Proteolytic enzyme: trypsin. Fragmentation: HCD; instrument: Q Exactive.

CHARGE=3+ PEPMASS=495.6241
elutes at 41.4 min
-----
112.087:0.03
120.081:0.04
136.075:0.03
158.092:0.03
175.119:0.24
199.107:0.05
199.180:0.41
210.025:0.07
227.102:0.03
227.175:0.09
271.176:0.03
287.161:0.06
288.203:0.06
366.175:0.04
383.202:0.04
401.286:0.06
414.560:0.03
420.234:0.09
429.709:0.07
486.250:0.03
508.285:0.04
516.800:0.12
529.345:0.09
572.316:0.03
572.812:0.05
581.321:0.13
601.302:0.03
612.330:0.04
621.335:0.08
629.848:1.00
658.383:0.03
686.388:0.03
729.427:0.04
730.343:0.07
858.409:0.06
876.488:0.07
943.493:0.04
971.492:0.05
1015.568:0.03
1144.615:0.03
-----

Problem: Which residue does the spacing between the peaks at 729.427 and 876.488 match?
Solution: The residue matching the gap of 147.061 is phenylalanine (F), residue mass 147.068.

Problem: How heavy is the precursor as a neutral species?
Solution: 1483.850 Da, from (m/z − 1.00728) × 3.

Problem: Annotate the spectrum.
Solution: 175.12 y1, 288.20 y2, 401.29 y3, 529.35 y4, 658.38 y5, 729.43 y6, 876.49 y7, 516.80 y8++, 581.32 y9++, 629.85 y10++, 420.23 y10+++, 686.39 y11++, 227.18 b2, 158.09 y1-NH3, 271.18 y2-NH3, 1015.57 y8-NH3, 508.29 y8-NH3++, 1144.62 y9-NH3, 572.32 y9-H2O++, 572.81 y9-NH3++, 621.34 y10-NH3++, 199.18 a2, 199.11 internal-PE-CO, 227.10 internal-PE, 383.20 internal-PER, 112.09 imm(R-NH3), 120.08 imm(F)

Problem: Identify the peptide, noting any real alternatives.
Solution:
* LLPERFAEQLIR (0.99)